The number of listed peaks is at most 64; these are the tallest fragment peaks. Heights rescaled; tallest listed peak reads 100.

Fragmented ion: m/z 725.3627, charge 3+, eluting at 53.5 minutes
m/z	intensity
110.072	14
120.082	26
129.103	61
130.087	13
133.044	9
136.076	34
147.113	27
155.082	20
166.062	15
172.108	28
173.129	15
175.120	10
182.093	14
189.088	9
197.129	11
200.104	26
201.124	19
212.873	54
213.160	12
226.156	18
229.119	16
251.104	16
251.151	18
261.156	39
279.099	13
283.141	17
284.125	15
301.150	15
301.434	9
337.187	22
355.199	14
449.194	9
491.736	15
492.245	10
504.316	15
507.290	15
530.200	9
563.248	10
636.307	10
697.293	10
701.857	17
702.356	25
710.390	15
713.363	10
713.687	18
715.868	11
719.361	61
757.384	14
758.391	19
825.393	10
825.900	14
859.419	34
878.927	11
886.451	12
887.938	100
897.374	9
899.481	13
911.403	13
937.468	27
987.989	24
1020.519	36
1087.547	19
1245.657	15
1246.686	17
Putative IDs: {"QATVGPC[Carbamidomethyl]NTPKPGMLDFVNK": "90%"}
Mods: carbamidomethylation on C7 | Formula: C94H152N26O29S2 | Calculated monoisotopic mass: 2173.0660 Da | Explained intensity: 61% | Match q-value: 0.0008 | Protein match: Enoyl-CoA delta isomerase 2 (eci2, A0A8M1N0S4) | Protein's organism: Danio rerio | Observed mass: 2173.066 Da | Order not shown by the fragments: Q1-A2, P6-T9, P10-K11, P12-D16, F17-V18
Marked peaks: 120.08: F immonium; 129.10: y1-H2O; 130.09: y1-NH3; 133.04: C(cam) immonium; 147.11: y1; 155.08: internal-GP; 172.11: a2; 173.13: internal-TV-CO; 182.09: b2-H2O; 200.10: b2; 201.12: internal-TV; 226.16: internal-PK; 229.12: internal-LD; 261.16: y2; 283.14: b3-H2O; 284.13: b3-NH3; 301.15: b3; 355.20: internal-TVGP; 507.29: y4; 697.29: b7-NH3; 719.36: precursor-H2O 3+; 825.39: b16-H2O 2+; 825.90: b16-NH3 2+; 859.42: y15 2+; 878.93: y16-H2O 2+; 887.94: y16 2+; 911.40: b9-H2O; 937.47: y17 2+; 987.99: y18 2+; 1020.52: y9; 1087.55: precursor 2+; 1245.66: y11

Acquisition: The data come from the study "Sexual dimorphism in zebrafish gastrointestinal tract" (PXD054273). Species: Danio rerio. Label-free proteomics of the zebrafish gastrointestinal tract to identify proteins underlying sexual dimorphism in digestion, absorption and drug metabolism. Conditions of this sample: material: gastrointestinal tract. The enzyme used for digestion was trypsin. Instrument: Q Exactive HF, HCD.